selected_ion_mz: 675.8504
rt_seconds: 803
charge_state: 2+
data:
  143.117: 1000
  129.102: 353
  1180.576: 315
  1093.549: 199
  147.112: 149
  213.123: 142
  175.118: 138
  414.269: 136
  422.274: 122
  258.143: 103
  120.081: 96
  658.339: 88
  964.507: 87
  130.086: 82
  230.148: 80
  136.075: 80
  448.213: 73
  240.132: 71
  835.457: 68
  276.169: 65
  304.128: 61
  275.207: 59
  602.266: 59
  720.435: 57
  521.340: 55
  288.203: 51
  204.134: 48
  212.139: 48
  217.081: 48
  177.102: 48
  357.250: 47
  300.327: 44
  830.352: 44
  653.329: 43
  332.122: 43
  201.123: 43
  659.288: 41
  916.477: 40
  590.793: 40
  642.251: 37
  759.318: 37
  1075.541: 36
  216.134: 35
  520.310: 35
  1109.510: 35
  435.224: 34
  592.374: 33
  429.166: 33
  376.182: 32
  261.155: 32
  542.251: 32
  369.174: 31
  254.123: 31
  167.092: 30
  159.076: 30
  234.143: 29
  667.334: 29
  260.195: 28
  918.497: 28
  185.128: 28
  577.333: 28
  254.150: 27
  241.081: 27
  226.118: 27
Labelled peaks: y1 (147.112); y2 (275.207); y3 (422.274); y4 (521.340); y5 (592.374); y6 (720.435); y7 (835.457); y8 (964.507); y9 (1093.549); y10 (1180.576); y10++ (590.793); b2 (258.143); b6 (759.318); b7 (830.352); y1-H2O (129.102); y1-NH3 (130.086); y9-H2O (1075.541); b2-H2O (240.132); b3-H2O (369.174); a1 (143.117); a2 (230.148); parent-NH3++ (667.334); internal SE (217.081); internal FK (276.169); immonium F (120.081)
Candidates: {"(cam)-LSEEDQAVFKK": "85%"}
PTMs: carbamidomethylation on the N-terminus | Elemental formula: C59H95N15O21 | Calculated mass: 1349.6827 Da | Neutral mass: 1349.686 Da | Order taken from the database: none

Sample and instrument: Sample: Arabidopsis thaliana. The sample: material: anthers; time: flower stage 12-15; extract: immunoprecipitate. Cleavage enzyme: trypsin. Instrument: LTQ, HCD.